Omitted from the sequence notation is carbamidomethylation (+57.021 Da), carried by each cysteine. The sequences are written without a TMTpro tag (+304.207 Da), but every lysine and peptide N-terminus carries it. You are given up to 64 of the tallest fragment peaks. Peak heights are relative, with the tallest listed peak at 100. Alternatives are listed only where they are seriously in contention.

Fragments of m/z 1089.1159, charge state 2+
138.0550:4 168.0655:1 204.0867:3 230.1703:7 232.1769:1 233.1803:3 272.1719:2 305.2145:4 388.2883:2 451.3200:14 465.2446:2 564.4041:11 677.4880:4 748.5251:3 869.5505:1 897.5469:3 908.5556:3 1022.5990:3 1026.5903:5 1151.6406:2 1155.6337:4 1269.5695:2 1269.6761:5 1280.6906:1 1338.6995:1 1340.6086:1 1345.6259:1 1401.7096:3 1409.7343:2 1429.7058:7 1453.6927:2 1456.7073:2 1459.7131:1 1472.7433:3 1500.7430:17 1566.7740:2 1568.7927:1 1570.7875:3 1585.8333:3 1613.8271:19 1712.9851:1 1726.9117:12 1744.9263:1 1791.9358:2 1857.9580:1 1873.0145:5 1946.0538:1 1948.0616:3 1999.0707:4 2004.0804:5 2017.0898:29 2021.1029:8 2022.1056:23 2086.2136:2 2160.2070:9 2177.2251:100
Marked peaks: 2177.2251 [parent] | 1613.8271 [b8] | 1500.7430 [b7] | 451.3200 [y1] | 1726.9117 [b9] | 564.4041 [y2] | 1429.7058 [b6] | 1269.6761 [b5] | 1026.5903 [b3] | 1155.6337 [b4] | 677.4880 [y3] | 305.2145 [whole tag] | 1472.7433 [a7] | 1022.5990 [y6] | 1585.8333 [a8] | 897.5469 [b2] | 908.5556 [y5] | 748.5251 [y4] | 1401.7096 [a6] | 1151.6406 [y7] | 465.2446 [b1] | 1280.6906 [y8] | 869.5505 [a2] | 1712.9851 [y9]
Leading candidate: CKEENCAILK (confidence 99%)
Elemental formula: C75[13C]21H164N18[15N]6O27S2 | Theoretical neutral mass: 2176.2166 Da | Mass error: +0.3 ppm | Explained intensity: 63% | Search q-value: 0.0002 | Measured neutral mass: 2176.217 Da | Order taken from the database: none

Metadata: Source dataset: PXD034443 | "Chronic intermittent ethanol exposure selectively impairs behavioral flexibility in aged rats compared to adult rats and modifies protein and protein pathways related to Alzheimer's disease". Material from Rattus norvegicus was analysed. Peptides were generated by digestion with trypsin. The experiment used Q Exactive HF as its mass spectrometer.